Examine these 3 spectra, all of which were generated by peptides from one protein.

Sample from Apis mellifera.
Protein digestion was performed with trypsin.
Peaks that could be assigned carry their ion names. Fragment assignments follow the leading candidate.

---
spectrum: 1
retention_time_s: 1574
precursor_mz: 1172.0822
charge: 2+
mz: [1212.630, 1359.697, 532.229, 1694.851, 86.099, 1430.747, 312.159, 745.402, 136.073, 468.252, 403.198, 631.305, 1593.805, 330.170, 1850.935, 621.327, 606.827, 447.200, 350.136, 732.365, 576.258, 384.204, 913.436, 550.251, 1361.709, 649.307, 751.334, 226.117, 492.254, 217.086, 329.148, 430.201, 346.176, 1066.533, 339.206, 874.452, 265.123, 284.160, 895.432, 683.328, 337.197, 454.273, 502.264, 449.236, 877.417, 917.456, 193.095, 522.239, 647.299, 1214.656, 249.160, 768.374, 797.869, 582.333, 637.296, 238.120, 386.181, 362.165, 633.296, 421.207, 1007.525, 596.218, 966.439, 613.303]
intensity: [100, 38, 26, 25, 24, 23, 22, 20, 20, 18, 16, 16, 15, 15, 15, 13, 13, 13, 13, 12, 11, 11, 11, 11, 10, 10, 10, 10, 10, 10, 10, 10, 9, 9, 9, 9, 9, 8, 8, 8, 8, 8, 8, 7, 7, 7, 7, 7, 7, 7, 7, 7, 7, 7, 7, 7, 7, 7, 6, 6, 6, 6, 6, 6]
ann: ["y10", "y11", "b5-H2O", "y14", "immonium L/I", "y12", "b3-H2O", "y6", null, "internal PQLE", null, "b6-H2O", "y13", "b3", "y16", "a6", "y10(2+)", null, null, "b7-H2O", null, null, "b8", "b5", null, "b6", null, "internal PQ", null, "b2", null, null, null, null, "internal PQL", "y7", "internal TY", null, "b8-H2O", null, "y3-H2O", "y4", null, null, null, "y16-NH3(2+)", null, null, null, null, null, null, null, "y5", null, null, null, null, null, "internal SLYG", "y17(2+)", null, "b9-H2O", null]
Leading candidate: ESLYGVTYAFPQLEYQVAHK (near certain)

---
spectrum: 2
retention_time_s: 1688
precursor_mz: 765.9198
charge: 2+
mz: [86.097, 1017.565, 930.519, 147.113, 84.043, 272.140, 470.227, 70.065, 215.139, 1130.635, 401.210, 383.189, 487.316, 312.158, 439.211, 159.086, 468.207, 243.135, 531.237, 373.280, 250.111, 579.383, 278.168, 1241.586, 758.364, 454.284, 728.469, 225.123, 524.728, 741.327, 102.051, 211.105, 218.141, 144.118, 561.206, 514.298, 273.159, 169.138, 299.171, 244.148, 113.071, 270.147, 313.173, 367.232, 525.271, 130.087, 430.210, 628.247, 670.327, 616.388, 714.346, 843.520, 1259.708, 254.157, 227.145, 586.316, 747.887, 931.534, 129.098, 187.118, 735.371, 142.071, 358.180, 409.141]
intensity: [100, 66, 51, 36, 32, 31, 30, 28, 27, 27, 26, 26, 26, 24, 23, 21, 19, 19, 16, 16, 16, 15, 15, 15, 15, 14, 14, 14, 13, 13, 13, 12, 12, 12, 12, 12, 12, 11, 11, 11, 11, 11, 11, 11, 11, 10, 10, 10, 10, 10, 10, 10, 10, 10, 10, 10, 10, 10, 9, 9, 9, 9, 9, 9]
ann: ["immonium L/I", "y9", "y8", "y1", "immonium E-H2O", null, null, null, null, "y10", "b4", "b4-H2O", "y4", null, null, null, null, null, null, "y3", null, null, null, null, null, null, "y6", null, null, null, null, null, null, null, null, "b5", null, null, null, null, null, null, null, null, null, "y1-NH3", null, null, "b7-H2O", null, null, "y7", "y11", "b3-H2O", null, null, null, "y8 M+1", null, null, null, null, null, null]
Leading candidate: TGIELSSDLQNLLK (near certain)

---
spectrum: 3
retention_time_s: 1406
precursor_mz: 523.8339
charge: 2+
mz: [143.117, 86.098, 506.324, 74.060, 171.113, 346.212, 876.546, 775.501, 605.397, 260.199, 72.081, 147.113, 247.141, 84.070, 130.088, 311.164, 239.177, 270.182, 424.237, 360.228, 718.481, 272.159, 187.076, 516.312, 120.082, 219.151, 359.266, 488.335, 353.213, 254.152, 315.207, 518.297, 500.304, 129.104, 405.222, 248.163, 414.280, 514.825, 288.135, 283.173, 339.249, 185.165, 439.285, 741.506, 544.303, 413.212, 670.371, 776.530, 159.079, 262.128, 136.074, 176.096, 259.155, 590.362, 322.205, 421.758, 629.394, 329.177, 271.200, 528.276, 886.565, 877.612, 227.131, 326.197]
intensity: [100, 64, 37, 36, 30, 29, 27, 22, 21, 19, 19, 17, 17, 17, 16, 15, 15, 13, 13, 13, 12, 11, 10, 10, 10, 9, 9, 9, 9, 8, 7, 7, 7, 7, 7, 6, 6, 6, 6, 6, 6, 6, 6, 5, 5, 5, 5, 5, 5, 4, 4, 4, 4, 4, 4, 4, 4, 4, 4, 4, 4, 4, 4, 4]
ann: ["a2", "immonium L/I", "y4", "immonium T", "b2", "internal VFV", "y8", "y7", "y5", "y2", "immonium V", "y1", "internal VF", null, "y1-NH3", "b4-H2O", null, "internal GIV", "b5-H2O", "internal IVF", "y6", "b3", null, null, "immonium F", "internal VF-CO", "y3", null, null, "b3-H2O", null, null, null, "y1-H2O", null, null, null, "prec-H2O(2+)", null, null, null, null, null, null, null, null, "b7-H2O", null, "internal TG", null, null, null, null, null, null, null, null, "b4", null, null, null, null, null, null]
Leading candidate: GLTGIVFVIK (near certain)

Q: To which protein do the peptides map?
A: Triokinase/FMN cyclase (413697, A0A7M7R9E1).

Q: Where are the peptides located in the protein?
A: ESLYGVTYAFPQLEYQVAHK (62-81), GLTGIVFVIK (200-209), TGIELSSDLQNLLK (409-422).

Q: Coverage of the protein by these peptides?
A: 44 of the 627 residues, or 7%.